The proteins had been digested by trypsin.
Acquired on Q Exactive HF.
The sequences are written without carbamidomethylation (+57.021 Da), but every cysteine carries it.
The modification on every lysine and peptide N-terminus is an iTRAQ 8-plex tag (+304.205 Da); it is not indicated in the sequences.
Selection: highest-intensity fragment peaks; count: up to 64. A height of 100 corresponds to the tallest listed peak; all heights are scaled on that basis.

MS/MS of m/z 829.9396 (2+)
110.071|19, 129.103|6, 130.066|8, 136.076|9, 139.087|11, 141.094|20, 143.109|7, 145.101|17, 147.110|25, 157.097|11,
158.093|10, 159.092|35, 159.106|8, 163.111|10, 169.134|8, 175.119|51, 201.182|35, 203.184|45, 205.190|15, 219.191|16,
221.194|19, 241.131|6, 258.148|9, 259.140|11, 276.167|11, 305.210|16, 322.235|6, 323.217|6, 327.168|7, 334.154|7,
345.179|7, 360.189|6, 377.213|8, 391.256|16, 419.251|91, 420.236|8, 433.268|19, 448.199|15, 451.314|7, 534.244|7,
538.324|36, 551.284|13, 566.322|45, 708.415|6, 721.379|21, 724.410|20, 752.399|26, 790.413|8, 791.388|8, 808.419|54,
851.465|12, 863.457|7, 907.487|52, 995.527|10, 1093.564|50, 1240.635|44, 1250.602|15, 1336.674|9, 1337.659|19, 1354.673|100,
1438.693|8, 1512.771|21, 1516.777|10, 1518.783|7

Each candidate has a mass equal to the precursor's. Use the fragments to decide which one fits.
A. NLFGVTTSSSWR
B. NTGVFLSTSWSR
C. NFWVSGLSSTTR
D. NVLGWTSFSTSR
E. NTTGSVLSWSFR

Option C, NFWVSGLSSTTR.

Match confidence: 99%
Annotation:
419.25  b1
808.42  y8
907.49  y9
175.12  y1
1093.56  y10
566.32  b2
1240.64  y11
538.32  a2
159.09  Imm-W
752.40  b3
721.38  y7
724.41  a3
391.26  a1
551.28  y5
851.47  b4
276.17  y2
259.14  y2-NH3
995.53  b6
158.09  y1-NH3
377.21  y3
791.39  y8-NH3
790.41  y8-H2O
334.15  internal FW
345.18  internal SGLS
534.24  y5-NH3
360.19  y3-NH3